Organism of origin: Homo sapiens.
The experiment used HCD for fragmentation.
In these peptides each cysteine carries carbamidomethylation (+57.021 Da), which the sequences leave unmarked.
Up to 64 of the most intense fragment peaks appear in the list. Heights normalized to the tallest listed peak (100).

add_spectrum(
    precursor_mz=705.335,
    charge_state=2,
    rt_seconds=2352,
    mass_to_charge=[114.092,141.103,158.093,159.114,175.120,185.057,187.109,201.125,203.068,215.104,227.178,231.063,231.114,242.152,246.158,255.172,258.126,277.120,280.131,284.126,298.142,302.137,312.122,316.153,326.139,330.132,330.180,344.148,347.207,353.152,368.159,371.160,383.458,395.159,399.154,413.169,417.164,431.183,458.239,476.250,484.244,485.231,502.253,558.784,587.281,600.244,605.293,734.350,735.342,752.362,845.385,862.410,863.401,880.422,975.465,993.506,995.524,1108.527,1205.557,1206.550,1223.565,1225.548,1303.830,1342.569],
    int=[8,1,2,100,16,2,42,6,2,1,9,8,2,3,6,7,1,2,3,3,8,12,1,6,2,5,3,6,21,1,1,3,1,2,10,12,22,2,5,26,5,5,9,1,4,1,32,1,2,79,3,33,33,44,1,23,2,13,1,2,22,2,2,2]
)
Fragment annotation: y_1 (175.120) | y_2 (246.158) | y_3 (347.207) | y_4 (476.250) | y_5 (605.293) | y_6 (752.362) | y_7 (880.422) | y_8 (993.506) | y_9 (1108.527) | y_10 (1223.565) | b_2 (187.109) | b_3 (302.137) | b_4 (417.164) | y_1-NH3 (158.093) | y_3-NH3 (330.180) | y_4-H2O (458.239) | y_5-H2O (587.281) | y_6-H2O (734.350) | y_6-NH3 (735.342) | y_7-H2O (862.410) | y_7-NH3 (863.401) | y_10-H2O (1205.557) | b_3-H2O (284.126) | b_4-H2O (399.154) | a_2 (159.114) | internal DD-CO (203.068) | internal VD (215.104) | internal DD (231.063) | internal IQ (242.152) | internal FE (277.120) | internal VDD (330.132) | internal DDI (344.148) | internal EETA (431.183) | y_10-H2O iso1 (1206.550)
Best match: SVDDIQFEETAR 99%
Theoretical neutral mass: 1408.6470 Da
Bond coverage: 10 of 11
Source protein: Acetyl-coenzyme A thioesterase (ACOT12, Q8WYK0)
Measured neutral mass: 1408.655 Da
Order not fixed by the main ion series: S1-V2